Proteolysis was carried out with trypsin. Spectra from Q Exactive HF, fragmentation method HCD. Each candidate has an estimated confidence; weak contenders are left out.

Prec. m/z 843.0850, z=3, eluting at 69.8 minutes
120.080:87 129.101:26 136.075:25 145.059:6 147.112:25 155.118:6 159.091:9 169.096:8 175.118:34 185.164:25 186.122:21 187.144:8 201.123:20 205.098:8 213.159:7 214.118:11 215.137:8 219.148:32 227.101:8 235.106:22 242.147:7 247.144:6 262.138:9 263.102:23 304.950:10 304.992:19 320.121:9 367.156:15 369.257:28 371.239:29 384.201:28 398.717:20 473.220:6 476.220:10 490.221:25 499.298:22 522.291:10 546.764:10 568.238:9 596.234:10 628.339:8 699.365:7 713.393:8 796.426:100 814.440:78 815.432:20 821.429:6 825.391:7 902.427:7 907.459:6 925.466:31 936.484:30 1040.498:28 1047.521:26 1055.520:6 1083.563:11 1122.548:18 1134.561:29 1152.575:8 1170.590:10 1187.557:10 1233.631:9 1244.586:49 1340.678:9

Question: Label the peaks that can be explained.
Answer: 175.118: y1 | 371.239: y3 | 186.122: y3++ | 499.298: y4 | 628.339: y5 | 699.365: y6 | 796.426: y7 | 398.717: y7++ | 925.466: y8 | 1040.498: y9 | 1187.557: y10 | 1244.586: y11 | 213.159: b2 | 369.257: b3 | 936.484: b10 | 1083.563: b11 | 1170.590: b12 | 1340.678: b14 | 907.459: y8-H2O | 1152.575: b12-H2O | 185.164: a2 | 145.059: int(GS) | 169.096: int(PA) | 201.123: int(SL) | 205.098: int(GF) | 227.101: int(EP) | 235.106: int(FS) | 263.102: int(N(deam)F) | 320.121: int(GFD) | 120.080: immonium F

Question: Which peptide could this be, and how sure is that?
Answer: VLRPPGGGSN(deam)FSLGFDEPAEQPVR
Estimated confidence: 0.90

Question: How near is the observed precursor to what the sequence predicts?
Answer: Error -6.8 ppm vs. calculated m/z 843.0907.

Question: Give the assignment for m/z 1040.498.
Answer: The ion y9 gives the peak at m/z 1040.498; it corresponds to the last 9 residues (DEPAEQPVR), charge 1+.